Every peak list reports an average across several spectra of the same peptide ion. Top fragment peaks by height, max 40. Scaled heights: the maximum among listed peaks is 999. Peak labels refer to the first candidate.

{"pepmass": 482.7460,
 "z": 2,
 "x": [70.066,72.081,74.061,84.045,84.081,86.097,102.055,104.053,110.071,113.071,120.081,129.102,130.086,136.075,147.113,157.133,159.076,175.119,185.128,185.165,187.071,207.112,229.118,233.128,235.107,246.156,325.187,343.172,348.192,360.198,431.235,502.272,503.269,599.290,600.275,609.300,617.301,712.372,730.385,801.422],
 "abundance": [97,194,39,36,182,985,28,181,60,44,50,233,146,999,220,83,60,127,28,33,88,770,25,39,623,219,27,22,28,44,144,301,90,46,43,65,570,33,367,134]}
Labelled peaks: 136.08 (Imm-Y), 86.10 (Imm-L/I), 207.11 (a2), 235.11 (b2), 617.30 (y6), 730.39 (y7), 502.27 (y5), 246.16 (y2), 431.24 (y4), 801.42 (y8), 175.12 (y1), 503.27 (y5 isotope), 187.07 (int(N(deam)A)), 157.13 (int(AL-CO)), 159.08 (int(N(deam)A-CO)), 360.20 (y3), 600.28 (y6-NH3), 185.13 (int(AL)), 348.19 (b3), 229.12 (int(LN(deam))), 343.17 (y3-NH3)
Candidate: YALN(deam)AANAR
Estimated probability: 0.99
Modifications: deamidation on N4
Explained intensity: 77%
Backbone bonds with an ion: 8 of 8

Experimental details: The sample is from Escherichia coli. Which fragmentation method? HCD.